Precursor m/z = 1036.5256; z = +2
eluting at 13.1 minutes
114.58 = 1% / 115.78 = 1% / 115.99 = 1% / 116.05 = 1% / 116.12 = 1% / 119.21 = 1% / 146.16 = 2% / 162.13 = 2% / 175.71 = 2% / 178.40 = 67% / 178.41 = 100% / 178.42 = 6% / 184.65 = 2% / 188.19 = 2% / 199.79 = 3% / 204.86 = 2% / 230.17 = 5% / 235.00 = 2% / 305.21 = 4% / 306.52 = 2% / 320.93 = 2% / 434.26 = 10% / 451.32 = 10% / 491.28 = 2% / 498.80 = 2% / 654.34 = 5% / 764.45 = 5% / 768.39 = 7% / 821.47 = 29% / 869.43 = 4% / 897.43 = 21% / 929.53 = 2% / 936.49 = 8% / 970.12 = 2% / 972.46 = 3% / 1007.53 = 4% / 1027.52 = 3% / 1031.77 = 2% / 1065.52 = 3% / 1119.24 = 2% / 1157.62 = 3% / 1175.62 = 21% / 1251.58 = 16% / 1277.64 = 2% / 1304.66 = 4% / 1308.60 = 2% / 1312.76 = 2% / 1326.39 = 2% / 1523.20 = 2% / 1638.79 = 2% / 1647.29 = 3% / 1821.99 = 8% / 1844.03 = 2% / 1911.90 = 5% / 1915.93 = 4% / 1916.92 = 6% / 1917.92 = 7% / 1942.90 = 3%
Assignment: [TMTpro]-EGYNEPAADGPSEK[TMTpro]
How sure: 99%
Modifications: a TMTpro tag on the N-terminus and a TMTpro tag on K14
Mass error: +0.5 ppm
Backbone bonds with an ion: 10 of 13
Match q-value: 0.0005
Protein's organism: Homo sapiens
Residues the ladder does not order: P6-A7, P11-E13
Assigned peaks: y1 (451.32), y4 (764.45), y5 (821.47), y6 (936.49), y7 (1007.53), y9 (1175.62), y10 (1304.66), y13 (1638.79), b1 (434.26), b2 (491.28), b3 (654.34), b4 (768.39), b5 (897.43), b7 (1065.52), b9 (1251.58), b10 (1308.60), y9-H2O (1157.62), a5 (869.43), precursor-H2O 2+ (1027.52), cleaved tag (305.21)

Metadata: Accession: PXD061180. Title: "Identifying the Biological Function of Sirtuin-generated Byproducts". Sample from Homo sapiens. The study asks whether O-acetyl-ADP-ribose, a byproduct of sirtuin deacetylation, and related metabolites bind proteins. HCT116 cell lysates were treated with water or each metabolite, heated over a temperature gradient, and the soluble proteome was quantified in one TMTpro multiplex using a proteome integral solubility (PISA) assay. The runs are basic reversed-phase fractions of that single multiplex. Conditions of this sample: strain: HCT116; material: cell lysate; extract: soluble fraction after 48-58 °C heat gradient; multiplexed treatments: water control, O-acetyl-ADP-ribose, ADP-ribose, nicotinamide, NAD, AMP (1 mM each). The digestion used trypsin. Data were collected with HCD fragmentation on Orbitrap Fusion Lumos.